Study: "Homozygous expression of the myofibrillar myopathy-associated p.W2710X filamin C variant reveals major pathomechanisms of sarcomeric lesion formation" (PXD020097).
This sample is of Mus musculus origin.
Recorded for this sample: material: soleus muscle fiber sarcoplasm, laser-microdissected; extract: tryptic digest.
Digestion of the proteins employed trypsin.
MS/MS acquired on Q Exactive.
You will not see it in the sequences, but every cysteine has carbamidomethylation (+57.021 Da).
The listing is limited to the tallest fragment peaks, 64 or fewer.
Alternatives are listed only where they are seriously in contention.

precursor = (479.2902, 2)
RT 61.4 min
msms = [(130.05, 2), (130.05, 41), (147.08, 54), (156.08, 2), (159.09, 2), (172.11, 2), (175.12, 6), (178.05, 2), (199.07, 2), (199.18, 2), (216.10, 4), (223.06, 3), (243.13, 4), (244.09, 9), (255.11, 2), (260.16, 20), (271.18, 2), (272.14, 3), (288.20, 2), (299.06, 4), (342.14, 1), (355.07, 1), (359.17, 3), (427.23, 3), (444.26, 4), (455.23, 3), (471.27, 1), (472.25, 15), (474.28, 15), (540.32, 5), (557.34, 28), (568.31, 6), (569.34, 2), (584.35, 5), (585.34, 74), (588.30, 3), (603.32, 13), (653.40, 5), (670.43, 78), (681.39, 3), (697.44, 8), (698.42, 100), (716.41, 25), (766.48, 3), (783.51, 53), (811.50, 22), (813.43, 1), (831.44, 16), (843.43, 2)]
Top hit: RDSLLIIQ (99%)
Mods: none; Elemental formula: C42H76N12O13; Precursor error: +0.4 ppm; Intensity explained: 77%; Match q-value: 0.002; Neutral mass: 956.566 Da; Termini: one end was not made by the enzyme
Peak identities:
| m/z | ion |
|---|---|
| 698.42 | b6 |
| 670.43 | a6 |
| 585.34 | b5 |
| 147.08 | y1 |
| 783.51 | a7 |
| 130.05 | y1-NH3 |
| 557.34 | a5 |
| 811.50 | b7 |
| 260.16 | y2 |
| 472.25 | b4 |
| 568.31 | b5-NH3 |
| 444.26 | a4 |
| 243.13 | y2-NH3 |
| 272.14 | b2 |
| 455.23 | b4-NH3 |
| 359.17 | b3 |
| 681.39 | b6-NH3 |
| 255.11 | b2-NH3 |
| 342.14 | b3-NH3 |